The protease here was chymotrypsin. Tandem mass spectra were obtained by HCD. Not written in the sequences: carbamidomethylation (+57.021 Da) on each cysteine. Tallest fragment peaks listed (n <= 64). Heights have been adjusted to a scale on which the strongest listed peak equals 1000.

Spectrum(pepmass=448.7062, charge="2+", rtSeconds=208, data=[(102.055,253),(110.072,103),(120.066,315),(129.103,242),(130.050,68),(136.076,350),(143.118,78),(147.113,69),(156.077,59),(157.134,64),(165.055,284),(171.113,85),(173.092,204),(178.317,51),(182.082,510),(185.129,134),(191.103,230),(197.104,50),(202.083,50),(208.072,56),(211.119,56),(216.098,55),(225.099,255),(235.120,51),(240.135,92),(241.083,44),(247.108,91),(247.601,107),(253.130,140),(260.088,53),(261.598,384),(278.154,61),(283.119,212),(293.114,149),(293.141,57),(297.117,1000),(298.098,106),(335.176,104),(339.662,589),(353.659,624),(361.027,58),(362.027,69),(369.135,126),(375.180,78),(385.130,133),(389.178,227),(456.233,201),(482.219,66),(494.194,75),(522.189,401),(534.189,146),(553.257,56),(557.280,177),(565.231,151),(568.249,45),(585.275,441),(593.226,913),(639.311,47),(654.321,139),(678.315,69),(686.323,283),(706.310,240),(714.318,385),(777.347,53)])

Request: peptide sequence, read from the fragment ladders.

Given a precursor m/z of 448.7062 and a charge of 2+, the neutral mass equals 895.398 Da.

Series: b; read from: N-terminus; start: a proton (1.007):
b2 225.099: +224.092 = a gap that fits H + S (order open)
b3 385.130: +160.031 = C(+57.02)
b4 522.189: +137.059 = H
b5 593.226: +71.037 = A
b6 706.310: +113.084 = L/I
b7 777.347: +71.037 = A
Difference between MH+ less water and the last b ion: 101.05 = T

Result: [224.092]CHALAT, incomplete where a mass is shown. Any L could be I.

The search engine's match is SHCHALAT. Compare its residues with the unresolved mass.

- SH: calculated 224.091, observed 224.092
Total: 895.397 Da calculated, 895.398 Da from the precursor.

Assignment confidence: 0.99
Fragment ions: 297.117 -> b5²⁺, 593.226 -> b5, 353.659 -> b6²⁺, 522.189 -> b4, 261.598 -> b4²⁺, 120.066 -> y1, 225.099 -> b2, 102.055 -> y1-H2O, 706.310 -> b6, 191.103 -> y2, 389.178 -> b7²⁺, 173.092 -> y2-H2O, 565.231 -> a5, 185.129 -> int(AL), 385.130 -> b3, 369.135 -> int(CHA), 298.098 -> int(HC), 110.072 -> imm(H), 494.194 -> a4, 678.315 -> a6, 482.219 -> int(CHAL), 157.134 -> int(AL-CO), 777.347 -> b7, 197.104 -> a2